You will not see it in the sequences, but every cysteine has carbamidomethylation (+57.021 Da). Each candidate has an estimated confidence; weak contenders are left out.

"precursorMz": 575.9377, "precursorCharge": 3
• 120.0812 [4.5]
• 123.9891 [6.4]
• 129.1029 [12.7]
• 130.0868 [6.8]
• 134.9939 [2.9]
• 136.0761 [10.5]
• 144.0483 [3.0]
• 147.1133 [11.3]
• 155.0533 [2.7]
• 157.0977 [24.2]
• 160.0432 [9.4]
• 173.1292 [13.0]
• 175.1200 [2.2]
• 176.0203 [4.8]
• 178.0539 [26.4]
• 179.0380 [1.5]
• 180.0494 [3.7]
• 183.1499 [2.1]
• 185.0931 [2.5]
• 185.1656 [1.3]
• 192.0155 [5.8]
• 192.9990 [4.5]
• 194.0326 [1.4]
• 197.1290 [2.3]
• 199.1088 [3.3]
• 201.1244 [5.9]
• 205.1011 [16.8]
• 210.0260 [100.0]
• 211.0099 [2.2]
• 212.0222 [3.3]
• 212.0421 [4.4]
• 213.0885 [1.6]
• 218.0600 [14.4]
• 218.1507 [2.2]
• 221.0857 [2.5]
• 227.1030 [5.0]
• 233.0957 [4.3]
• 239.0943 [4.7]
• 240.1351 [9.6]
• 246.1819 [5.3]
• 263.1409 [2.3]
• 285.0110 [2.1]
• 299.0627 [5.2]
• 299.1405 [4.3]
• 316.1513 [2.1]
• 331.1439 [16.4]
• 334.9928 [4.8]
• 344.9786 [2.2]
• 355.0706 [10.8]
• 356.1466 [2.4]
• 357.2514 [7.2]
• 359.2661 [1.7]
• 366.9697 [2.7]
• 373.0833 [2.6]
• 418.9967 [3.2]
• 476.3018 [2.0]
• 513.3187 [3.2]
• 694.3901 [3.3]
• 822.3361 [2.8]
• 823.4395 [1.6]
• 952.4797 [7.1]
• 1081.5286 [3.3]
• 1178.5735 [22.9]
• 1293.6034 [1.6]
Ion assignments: 147.11 (y1); 357.25 (y3); 694.39 (y6); 823.44 (y7); 952.48 (y8); 1081.53 (y9); 1178.57 (y10); 1293.60 (y11); 233.10 (b2); 129.10 (y1-H2O); 130.09 (y1-NH3); 476.30 (y4-H2O); 205.10 (a2)
Best candidate: TMSLDPEEEAEHPIK (near certain, 99%)
Mods: none
Monoisotopic mass: 1724.7927 Da
Error: -0.8 ppm
Bonds covered: 9 of 14
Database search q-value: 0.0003
Measured neutral mass: 1724.791 Da
Termini: one end was not made by the enzyme
Order not fixed by the main ion series: T1-M2, S3-L4, A10-H12, P13-I14

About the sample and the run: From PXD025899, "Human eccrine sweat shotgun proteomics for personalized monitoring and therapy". The sample was prepared from Homo sapiens. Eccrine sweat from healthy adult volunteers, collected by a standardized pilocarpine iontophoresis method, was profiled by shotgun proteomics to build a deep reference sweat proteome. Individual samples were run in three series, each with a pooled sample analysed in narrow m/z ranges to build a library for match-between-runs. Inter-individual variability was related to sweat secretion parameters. Experimental condition: material: eccrine sweat; clinical group: healthy. Digestion protease: trypsin. Instrument used: Q Exactive Plus. Fragment m/z values are singly charged equivalents where a charge could be assigned, and as recorded otherwise.